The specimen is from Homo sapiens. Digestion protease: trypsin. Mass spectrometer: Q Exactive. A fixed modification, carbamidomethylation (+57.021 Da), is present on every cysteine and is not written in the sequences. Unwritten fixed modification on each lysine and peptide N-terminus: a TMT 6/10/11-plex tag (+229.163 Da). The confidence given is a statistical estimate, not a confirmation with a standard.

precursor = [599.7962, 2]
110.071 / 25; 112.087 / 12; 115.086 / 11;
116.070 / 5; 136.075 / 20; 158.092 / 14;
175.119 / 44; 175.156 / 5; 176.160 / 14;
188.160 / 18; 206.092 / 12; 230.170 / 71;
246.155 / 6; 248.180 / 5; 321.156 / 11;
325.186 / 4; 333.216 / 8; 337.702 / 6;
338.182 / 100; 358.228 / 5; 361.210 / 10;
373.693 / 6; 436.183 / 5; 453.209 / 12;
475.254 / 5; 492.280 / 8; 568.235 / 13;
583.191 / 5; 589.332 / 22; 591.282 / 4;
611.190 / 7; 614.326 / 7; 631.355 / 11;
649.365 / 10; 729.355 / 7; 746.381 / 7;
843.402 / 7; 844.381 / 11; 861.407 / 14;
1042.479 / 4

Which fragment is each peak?
Imm-R-17 112.087; Imm-Y 136.075; y1-17 158.092; y1 175.119; intact tag 230.170; y2-17 321.156; a1 333.216; y2 338.182; b1 361.210; b5(2+) 373.693; y3-17 436.183; y3 453.209; b3 475.254; y4 568.235; p-17(2+) 591.282; b4-17 614.326; b4 631.355; b5-17 729.355; b5 746.381; b6-18 843.402; b6-17 844.381; b6 861.407

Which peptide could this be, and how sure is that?
MGGRN[+0.9840]DYR, almost certain

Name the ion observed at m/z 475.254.
The annotation at m/z 475.254 is b3, which stands for the first 3 residues (MGG), charge 1+.

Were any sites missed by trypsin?
Uncut after R4; total 1.

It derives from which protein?
TATA-binding protein-associated factor 2N (TAF15, Q92804), residues 577 to 584.

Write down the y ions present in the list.
y1, y2, y3 and y4.